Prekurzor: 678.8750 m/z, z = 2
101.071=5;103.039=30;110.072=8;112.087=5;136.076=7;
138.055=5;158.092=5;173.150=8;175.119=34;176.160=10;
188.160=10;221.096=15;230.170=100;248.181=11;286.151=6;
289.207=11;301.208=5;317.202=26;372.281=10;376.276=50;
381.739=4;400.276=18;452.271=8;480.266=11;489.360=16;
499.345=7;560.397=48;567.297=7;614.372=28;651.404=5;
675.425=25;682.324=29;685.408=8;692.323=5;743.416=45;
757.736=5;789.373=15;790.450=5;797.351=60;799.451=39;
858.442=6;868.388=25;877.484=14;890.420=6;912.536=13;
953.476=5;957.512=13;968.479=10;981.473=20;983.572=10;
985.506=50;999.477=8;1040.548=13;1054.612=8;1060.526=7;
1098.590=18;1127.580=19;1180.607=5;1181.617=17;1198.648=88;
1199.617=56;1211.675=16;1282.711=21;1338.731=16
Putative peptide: (tmt)-SYSDDALK(tmt), high, 99%
Modified residues: a TMT 6/10/11-plex tag on the N-terminus and a TMT 6/10/11-plex tag on K8; Monoisotopic mass: 1355.7338 Da; Explained intensity: 40%; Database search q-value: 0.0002; Protein's organism: Staphylococcus aureus; Order taken from the database: none
Fragment annotation: 376.276 = y1+, 489.360 = y2+, 560.397 = y3+, 675.425 = y4+, 790.450 = y5+, 877.484 = y6+, 1040.548 = y7+, 317.202 = b1+, 480.266 = b2+, 567.297 = b3+, 682.324 = b4+, 797.351 = b5+, 868.388 = b6+, 981.473 = b7+, 289.207 = a1+, 452.271 = a2+, 953.476 = a7+, 136.076 = imm(Y), 230.170 = tag ion

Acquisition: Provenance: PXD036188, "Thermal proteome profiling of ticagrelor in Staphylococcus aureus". Species sampled: Staphylococcus aureus. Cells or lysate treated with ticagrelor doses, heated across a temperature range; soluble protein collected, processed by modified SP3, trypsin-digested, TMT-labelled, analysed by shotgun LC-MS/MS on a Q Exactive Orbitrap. Recorded for this sample: tmt mix: ticagrelor doses and temperatures (2D thermal proteome profiling). Proteins were subjected to digestion with trypsin. The instrument used was Q Exactive.